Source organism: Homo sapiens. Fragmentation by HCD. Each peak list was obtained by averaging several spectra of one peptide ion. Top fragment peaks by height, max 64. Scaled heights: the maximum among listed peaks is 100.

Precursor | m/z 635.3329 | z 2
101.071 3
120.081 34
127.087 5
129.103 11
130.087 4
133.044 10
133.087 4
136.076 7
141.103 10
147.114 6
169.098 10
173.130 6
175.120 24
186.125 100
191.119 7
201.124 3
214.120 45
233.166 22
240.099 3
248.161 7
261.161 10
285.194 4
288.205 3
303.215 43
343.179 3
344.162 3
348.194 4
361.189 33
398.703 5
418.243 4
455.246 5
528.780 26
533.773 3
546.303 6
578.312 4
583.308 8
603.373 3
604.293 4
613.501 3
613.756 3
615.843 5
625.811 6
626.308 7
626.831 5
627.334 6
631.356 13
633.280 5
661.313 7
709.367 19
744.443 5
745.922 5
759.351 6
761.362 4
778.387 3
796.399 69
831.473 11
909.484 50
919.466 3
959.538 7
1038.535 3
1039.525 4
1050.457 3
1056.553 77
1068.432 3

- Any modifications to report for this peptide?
  No modifications to list.

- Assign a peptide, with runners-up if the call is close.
  NVFLSYQDKR
Estimated probability: 99%
Other possibilities: none

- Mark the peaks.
  175.120 [y1 +R], 303.215 [y2 +K], 418.243 [y3 +D], 546.303 [y4 +Q], 709.367 [y5 +Y], 796.399 [y6 +S], 398.703 [y6^2+], 909.484 [y7 +L], 455.246 [y7^2+], 1056.553 [y8 +F], 528.780 [y8^2+], 578.312 [y9^2+ +V], 214.120 [b2 +NV], 361.189 [b3 +F], 778.387 [y6-H2O], 1038.535 [y8-H2O], 1039.525 [y8-NH3], 343.179 [b3-H2O], 344.162 [b3-NH3], 186.125 [a2], 173.130 [internal LS-CO], 201.124 [internal LS], 233.166 [internal FL-CO], 261.161 [internal FL], 348.194 [internal FLS], 101.071 [Q immonium], 120.081 [F immonium], 136.076 [Y immonium]

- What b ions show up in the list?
  b2 and b3.